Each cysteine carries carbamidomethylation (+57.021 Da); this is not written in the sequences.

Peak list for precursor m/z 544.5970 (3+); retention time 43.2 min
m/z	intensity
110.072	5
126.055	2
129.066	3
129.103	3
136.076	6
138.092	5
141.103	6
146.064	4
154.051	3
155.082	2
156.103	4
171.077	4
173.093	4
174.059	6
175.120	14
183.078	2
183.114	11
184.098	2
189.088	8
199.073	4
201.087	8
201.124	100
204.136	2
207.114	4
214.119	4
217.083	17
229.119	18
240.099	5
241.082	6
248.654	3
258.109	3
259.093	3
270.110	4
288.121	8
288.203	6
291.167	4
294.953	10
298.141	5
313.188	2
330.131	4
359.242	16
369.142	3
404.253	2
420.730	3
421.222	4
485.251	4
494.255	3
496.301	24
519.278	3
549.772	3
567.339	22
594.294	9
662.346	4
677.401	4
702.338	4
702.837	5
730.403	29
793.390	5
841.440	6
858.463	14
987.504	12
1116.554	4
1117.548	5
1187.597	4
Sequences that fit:
- DLSEAEEQYAHALR	99%
Modified residues: none; Elemental formula: C69H106N20O26; Monoisotopic mass: 1630.7587 Da; Share of listed intensity explained: 79%; Source protein: Dynein regulatory complex subunit 2 (CCDC65, Q8IXS2); Position in protein: 105-118; Measured neutral mass: 1630.769 Da
Ions assigned:
- imm. H, 110.072
- imm. Y, 136.076
- internal-EA-CO, 173.093
- y(1), 175.120
- internal-EA-H2O, 183.078
- internal-SE-CO, 189.088
- internal-SE-H2O, 199.073
- internal-EA, 201.087
- a(2), 201.124
- internal-SE, 217.083
- b(2), 229.119
- internal-EQ-H2O, 240.099
- internal-EE-H2O, 241.082
- y(4)++, 248.654
- internal-EQ, 258.109
- internal-EE, 259.093
- internal-SEA-H2O, 270.110
- internal-SEA, 288.121
- y(2), 288.203
- b(3)-H2O, 298.141
- internal-EAE, 330.131
- y(3), 359.242
- y(7)-NH3++, 421.222
- y(8)-H2O++, 485.251
- y(8)++, 494.255
- y(4), 496.301
- y(9)-H2O++, 549.772
- y(5), 567.339
- y(10)++, 594.294
- y(12)++, 702.338
- y(12)++ iso1, 702.837
- y(6), 730.403
- y(7)-NH3, 841.440
- y(7), 858.463
- y(8), 987.504
- y(9), 1116.554
- y(9) iso1, 1117.548
- y(10), 1187.597

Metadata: Organism of origin: Homo sapiens. Proteolysis was carried out with trypsin. For these spectra the fragmentation method was HCD.